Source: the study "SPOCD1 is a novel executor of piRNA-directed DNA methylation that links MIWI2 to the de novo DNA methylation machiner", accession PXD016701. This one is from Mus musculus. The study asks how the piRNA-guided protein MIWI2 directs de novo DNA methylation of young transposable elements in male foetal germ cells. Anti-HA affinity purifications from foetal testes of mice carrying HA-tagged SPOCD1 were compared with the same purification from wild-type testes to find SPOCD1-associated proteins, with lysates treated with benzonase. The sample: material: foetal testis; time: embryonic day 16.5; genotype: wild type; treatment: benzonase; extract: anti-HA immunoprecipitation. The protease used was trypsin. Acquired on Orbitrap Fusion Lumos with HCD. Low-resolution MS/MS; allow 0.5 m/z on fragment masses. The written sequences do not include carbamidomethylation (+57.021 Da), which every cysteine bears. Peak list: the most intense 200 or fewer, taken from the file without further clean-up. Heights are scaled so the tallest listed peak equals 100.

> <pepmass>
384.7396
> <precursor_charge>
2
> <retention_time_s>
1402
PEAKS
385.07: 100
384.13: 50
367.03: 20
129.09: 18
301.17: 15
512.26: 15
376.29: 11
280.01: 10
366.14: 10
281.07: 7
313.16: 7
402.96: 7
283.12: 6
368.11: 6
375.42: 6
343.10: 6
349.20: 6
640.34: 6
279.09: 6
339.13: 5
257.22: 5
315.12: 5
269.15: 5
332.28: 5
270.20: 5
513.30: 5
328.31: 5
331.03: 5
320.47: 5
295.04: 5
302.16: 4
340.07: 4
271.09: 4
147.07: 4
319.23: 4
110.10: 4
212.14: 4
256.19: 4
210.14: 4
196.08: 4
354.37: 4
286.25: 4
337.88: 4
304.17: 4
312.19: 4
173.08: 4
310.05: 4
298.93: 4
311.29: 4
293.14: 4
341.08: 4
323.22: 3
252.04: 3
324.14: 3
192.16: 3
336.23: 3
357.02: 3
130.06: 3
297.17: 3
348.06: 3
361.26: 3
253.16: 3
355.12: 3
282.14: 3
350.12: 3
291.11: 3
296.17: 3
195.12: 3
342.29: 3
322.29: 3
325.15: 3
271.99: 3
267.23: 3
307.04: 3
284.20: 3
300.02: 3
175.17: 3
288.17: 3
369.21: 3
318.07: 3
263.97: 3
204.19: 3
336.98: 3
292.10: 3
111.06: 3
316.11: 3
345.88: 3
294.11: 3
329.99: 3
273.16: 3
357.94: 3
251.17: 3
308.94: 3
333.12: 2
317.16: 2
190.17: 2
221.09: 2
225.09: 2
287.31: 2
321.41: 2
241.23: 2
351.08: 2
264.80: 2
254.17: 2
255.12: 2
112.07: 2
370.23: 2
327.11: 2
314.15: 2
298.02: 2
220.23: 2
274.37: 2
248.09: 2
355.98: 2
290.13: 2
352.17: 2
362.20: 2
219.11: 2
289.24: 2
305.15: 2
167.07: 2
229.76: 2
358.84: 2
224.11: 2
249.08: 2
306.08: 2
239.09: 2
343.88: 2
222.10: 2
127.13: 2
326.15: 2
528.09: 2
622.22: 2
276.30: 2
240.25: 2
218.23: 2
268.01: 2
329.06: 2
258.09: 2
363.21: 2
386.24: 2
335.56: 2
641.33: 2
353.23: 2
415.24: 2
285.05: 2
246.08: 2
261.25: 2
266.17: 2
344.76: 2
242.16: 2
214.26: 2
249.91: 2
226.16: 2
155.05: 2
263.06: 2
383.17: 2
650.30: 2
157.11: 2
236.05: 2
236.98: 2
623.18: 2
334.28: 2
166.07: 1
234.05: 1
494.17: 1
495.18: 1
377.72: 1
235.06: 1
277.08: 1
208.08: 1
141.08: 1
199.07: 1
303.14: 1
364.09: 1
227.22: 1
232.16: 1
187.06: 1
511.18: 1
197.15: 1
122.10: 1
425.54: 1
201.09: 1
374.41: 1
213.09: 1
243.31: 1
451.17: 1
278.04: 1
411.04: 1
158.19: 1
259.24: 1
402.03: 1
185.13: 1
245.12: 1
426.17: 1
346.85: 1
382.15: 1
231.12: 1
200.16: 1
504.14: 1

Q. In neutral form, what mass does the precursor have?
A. The m/z less the proton mass (1.00728), all multiplied by 2, is 767.465 Da.

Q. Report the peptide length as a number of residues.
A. Residues: 7.

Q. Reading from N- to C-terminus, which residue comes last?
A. The residue is lysine (K).

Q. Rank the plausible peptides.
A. KKPNPGK [90%]

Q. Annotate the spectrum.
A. y(1)-H2O = 129.09 | y(1) = 147.07 | y(2)-NH3 = 187.06 | y(2) = 204.19 | b(2) = 257.22 | y(3) = 301.17 | b(3)-H2O = 336.23 | b(3) = 354.37 | prec-H2O^2 = 375.42 | y(4) = 415.24 | b(4)-NH3 = 451.17 | y(5) = 512.26 | y(5)+i = 513.30 | y(6) = 640.34 | y(6)+i = 641.33

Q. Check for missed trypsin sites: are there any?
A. Missed cleavage count: 1; located after K1.

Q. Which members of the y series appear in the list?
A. y1, y2, y3, y4, y5 and y6.

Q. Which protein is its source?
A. E3 ubiquitin-protein ligase TTC3 (Ttc3, O88196), residues 1878 to 1884.

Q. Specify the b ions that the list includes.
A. b2 and b3.